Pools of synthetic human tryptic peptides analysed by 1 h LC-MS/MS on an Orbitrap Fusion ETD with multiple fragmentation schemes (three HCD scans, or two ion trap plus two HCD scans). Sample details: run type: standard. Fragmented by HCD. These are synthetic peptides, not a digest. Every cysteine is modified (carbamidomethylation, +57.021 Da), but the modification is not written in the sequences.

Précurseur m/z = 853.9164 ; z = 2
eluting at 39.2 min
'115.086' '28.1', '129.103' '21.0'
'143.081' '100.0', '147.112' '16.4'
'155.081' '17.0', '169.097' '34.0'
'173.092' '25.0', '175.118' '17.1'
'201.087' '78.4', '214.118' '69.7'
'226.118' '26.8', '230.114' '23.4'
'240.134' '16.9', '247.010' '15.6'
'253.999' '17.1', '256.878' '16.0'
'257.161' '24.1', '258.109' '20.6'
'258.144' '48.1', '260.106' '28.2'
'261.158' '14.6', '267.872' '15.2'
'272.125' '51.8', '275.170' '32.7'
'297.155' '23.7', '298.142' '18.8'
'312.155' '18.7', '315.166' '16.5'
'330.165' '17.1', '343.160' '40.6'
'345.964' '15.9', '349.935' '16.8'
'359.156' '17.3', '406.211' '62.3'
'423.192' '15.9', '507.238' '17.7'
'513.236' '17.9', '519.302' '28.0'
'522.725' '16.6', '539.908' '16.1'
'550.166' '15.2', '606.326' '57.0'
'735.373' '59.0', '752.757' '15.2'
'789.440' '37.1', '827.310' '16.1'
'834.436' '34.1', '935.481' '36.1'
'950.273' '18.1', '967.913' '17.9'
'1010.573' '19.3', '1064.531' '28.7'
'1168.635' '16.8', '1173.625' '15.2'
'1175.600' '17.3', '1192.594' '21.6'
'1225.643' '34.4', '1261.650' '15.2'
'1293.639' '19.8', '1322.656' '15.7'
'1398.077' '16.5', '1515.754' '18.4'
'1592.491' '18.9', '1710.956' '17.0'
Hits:
1. AAAEATQETVESLMQK	high, 99%
Formula: C70H119N19O28S; Calculated mass: 1705.8193 Da; Precursor error: -0.6 ppm; Bonds covered: 14 of 15
Ions assigned: [(115.086, "a2+"), (129.103, "y1-H2O+"), (143.081, "b2+"), (147.112, "y1+"), (155.081, "internal AT-H2O"), (173.092, "internal AT"), (201.087, "internal AE"), (214.118, "b3+"), (230.114, "internal TQ"), (257.161, "y2-H2O+"), (258.109, "internal QE"), (258.144, "y2-NH3+"), (260.106, "internal MQ"), (272.125, "internal AAE"), (275.170, "y2+"), (312.155, "internal ETV-H2O"), (315.166, "a4+"), (330.165, "internal ETV"), (343.160, "b4+"), (359.156, "internal TQE"), (406.211, "y3+"), (519.302, "y4+"), (606.326, "y5+"), (735.373, "y6+"), (834.436, "y7+"), (935.481, "y8+"), (1064.531, "y9+"), (1192.594, "y10+"), (1293.639, "y11+")]